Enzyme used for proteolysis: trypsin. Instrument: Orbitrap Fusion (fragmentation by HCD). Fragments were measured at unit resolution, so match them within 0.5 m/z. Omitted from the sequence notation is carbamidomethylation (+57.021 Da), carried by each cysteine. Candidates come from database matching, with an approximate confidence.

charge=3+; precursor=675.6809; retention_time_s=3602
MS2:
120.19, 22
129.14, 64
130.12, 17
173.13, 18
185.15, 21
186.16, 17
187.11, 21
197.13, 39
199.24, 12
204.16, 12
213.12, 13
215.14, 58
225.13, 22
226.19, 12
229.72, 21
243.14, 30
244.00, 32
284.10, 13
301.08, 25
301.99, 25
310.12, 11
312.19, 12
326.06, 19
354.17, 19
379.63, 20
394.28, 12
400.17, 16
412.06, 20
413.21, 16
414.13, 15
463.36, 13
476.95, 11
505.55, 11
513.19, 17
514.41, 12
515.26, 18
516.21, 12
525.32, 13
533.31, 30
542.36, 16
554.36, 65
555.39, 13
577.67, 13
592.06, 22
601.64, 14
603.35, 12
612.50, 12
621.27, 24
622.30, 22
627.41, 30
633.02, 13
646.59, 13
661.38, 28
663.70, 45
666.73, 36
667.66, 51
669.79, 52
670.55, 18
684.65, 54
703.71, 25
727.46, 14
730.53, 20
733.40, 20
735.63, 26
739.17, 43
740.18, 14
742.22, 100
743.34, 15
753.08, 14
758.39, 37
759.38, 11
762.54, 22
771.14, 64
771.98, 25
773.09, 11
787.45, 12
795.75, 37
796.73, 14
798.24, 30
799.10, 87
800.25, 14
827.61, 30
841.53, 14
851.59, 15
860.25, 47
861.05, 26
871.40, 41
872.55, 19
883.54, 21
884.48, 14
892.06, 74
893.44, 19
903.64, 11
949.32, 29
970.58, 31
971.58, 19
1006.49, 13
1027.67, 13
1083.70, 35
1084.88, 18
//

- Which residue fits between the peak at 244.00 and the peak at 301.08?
  Gap 57.08: glycine (G), residue mass 57.02.

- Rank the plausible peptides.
  - GADGEIDNAVLVLHGTTGTGK (99%)

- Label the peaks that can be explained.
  [(129.14, "b2 or y1-18"), (204.16, "y2"), (244.00, "b3"), (301.08, "b4"), (463.36, "y5"), (542.36, "y11(2+)"), (592.06, "y12(2+)"), (603.35, "y7-18"), (621.27, "y7"), (627.41, "y13(2+)"), (669.79, "precursor-18(3+)"), (684.65, "y14(2+)"), (742.22, "y15(2+)"), (758.39, "y8"), (759.38, "y8 isotope"), (871.40, "y9"), (872.55, "y9 isotope"), (949.32, "y19(2+)"), (970.58, "y10"), (971.58, "y10 isotope"), (1083.70, "y11"), (1084.88, "y11 isotope")]

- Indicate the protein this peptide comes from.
  Putative hydrolase (TK0001_1400, A0A1P8QPI9), residues 76 to 96; number of other genes with the same peptide: 2.